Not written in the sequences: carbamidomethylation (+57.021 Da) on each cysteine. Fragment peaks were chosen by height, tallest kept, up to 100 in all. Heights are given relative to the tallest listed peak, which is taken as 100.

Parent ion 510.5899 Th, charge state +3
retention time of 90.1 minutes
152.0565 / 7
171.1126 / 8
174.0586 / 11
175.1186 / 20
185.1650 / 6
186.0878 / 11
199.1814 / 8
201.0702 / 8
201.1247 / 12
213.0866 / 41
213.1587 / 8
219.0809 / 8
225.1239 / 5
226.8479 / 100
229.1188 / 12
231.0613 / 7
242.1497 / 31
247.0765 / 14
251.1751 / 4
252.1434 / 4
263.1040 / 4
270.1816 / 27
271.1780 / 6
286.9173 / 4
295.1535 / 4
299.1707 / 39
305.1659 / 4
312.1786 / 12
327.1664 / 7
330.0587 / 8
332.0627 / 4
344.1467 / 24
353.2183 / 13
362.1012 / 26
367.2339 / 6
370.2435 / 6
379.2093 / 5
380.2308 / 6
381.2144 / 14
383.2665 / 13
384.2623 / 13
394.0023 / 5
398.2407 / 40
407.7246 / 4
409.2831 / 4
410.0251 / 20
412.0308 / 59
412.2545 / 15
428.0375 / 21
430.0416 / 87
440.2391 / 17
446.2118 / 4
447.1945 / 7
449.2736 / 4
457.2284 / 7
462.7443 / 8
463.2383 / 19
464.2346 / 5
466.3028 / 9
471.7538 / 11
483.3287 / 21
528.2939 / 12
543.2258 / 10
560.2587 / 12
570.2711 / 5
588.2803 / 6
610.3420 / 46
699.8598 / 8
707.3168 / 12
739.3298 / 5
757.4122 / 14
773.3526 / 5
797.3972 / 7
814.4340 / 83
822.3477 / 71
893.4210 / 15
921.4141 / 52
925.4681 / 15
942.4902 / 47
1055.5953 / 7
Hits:
- MDDLLQGFVAQHR (secure, 99%)
Matched intensity: 35%
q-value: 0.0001
Organism: Escherichia coli
Order taken from the database: V9-A10
Peak annotations:
  814.4340 y7
  942.4902 y8
  610.3420 y5
  299.1707 int LQG
  362.1012 b3
  344.1467 int DDL
  175.1186 y1
  463.2383 y8-NH3(2+)
  440.2391 y3
  412.2545 int LLQG
  925.4681 y8-NH3
  757.4122 y6
  247.0765 b2
  312.1786 y2
  528.2939 y9(2+)
  471.7538 y8(2+)
  219.0809 a2
  699.8598 y12(2+)
  457.2284 int DDLL
  797.3972 y7-NH3
  1055.5953 y9
  588.2803 b5
  379.2093 y6(2+)
  773.3526 b7
  295.1535 y2-NH3
  407.7246 y7(2+)

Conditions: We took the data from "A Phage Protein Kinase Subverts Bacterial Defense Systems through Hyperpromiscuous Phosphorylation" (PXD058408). The sample under study is from Escherichia coli. Cells were lysed in guanidinium buffer, proteins precipitated on filter plates and digested with trypsin, and phosphopeptides enriched with Fe-NTA beads. Conditions of this sample: material: cells. enzyme=trypsin. The data were collected using HCD fragmentation.